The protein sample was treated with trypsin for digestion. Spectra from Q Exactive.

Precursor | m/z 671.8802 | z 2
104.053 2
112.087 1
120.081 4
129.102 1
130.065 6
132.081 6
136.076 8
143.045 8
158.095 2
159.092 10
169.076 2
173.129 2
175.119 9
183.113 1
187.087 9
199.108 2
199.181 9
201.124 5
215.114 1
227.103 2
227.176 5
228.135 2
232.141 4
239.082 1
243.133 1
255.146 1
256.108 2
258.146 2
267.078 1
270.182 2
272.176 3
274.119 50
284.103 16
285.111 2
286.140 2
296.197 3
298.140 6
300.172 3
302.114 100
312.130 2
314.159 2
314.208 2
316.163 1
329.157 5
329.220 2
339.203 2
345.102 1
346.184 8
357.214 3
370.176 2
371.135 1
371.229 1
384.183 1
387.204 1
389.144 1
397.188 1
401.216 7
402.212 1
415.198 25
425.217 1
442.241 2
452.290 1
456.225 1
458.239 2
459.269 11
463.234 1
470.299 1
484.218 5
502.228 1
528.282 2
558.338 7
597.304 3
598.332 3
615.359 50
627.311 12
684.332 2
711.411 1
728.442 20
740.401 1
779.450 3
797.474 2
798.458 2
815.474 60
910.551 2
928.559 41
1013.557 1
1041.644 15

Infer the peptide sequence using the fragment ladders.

The precursor ion (m/z 671.8802, charge 2+) has a neutral mass of 1341.746 Da.

y series (read from the C-terminus; start 19.018, water plus a proton):
y1 175.119: +156.101 = R
y2 232.141: +57.022 = G
y3 346.184: +114.043 = N
y4 459.269: +113.085 = L/I
y5 558.338: +99.069 = V
y6 615.359: +57.021 = G
y7 728.442: +113.083 = L/I
y8 815.474: +87.032 = S
y9 928.559: +113.085 = L/I
y10 1041.644: +113.085 = L/I
Spacing between the final y ion and MH+: 301.11 = a gap that may be D + W (this step gives no order)

Beginning at a proton (1.007), read the b ions from the N-terminus:
b2 302.114: +301.107 = a gap that may be D + W (this step gives no order)
b3 415.198: +113.084 = L/I
b4 528.282: +113.084 = L/I

Putting the steps together: <301.107>LLSLGVLNGR. This is not a full sequence. Any L could be I.

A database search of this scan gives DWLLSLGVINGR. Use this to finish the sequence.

301.107 = DW (calculated 301.106)
Total: 1341.740 Da calculated, 1341.746 Da from the precursor.

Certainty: 0.99
Fragment ions: 112.087 = Imm-R-NH3 | 158.095 = y1-NH3 | 159.092 = Imm-W | 173.129 = int(LS-CO) | 175.119 = y1 | 183.113 = int(LS-H2O) | 199.181 = int(LL-CO) | 201.124 = int(LS) | 215.114 = y2-NH3 | 227.176 = int(LL) | 228.135 = int(IN) | 232.141 = y2 | 258.146 = int(SLG) | 270.182 = int(LGV) | 272.176 = int(WL-CO) | 274.119 = a2 | 284.103 = b2-H2O | 296.197 = int(LLS-H2O) | 300.172 = int(WL) | 302.114 = b2 | 314.208 = int(LLS) | 329.157 = y3-NH3 | 346.184 = y3 | 357.214 = int(SLGV) | 371.229 = int(LSLG) | 387.204 = a3 | 397.188 = b3-H2O | 415.198 = b3 | 442.241 = y4-NH3 | 459.269 = y4 | 528.282 = b4 | 558.338 = y5 | 597.304 = b5-H2O | 598.332 = y6-NH3 | 615.359 = y6 | 711.411 = y7-NH3 | 728.442 = y7 | 815.474 = y8 | 910.551 = y9-H2O | 928.559 = y9 | 1041.644 = y10